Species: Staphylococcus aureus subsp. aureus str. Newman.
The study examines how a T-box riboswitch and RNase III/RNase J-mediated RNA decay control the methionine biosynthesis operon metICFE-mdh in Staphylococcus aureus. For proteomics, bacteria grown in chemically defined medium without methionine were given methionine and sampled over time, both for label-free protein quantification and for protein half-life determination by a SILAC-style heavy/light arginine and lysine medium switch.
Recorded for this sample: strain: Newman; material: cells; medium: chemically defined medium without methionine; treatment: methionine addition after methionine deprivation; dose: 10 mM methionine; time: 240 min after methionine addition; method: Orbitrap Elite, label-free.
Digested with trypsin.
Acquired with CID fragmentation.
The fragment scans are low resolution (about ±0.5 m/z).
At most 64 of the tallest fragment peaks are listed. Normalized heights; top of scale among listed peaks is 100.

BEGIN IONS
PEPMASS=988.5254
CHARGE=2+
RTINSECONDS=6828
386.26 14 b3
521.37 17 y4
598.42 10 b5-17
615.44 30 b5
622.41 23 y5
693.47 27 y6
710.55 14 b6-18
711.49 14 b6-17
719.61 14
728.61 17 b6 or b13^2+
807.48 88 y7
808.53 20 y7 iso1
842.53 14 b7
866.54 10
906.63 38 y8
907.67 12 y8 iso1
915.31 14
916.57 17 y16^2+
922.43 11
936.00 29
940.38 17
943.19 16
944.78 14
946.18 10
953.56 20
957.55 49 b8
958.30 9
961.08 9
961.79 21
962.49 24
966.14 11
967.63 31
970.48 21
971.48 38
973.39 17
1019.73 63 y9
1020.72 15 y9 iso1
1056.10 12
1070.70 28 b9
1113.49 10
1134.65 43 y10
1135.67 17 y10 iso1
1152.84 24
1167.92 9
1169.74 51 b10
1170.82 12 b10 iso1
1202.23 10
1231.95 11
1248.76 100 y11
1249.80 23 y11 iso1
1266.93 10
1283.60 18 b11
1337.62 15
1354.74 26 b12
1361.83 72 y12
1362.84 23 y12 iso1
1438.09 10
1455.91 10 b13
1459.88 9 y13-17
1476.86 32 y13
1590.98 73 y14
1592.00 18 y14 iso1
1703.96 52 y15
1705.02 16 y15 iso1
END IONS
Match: (cam)-SKINDINDLVNATFQVK (low); alternatively SK(cam)INDINDLVNATFQVK (very low)
These differ only in where the modification sits.